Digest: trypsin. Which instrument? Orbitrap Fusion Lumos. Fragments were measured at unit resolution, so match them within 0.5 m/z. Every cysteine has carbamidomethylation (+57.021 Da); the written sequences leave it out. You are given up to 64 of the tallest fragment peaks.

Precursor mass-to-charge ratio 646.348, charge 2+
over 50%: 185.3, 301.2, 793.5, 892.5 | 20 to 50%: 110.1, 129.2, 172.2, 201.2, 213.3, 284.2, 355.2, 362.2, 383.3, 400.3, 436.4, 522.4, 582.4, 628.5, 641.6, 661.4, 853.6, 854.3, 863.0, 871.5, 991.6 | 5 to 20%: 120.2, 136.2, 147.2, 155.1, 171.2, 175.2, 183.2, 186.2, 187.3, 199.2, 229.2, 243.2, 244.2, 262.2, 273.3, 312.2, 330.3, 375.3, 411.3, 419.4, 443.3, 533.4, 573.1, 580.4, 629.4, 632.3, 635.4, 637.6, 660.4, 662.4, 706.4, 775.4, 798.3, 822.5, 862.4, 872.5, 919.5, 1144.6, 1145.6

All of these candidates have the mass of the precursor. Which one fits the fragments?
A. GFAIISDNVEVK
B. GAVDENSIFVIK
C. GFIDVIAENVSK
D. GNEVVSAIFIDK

Best fit: D
Matches (b and y ions) = 3 for A, 5 for B, 2 for C and 13 for D.

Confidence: 99%
Peak labels:
m/z 120.2: imm F
m/z 129.2: y_1-H2O
m/z 147.2: y_1
m/z 155.1: b_2-NH3
m/z 172.2: b_2
m/z 244.2: y_2-H2O
m/z 262.2: y_2
m/z 273.3: a_3
m/z 284.2: b_3-NH3
m/z 301.2: b_3
m/z 375.3: y_3
m/z 383.3: b_4-NH3
m/z 400.3: b_4
m/z 522.4: y_4
m/z 635.4: y_5
m/z 637.6: p-H2O 2+
m/z 706.4: y_6
m/z 793.5: y_7
m/z 892.5: y_8
m/z 991.6: y_9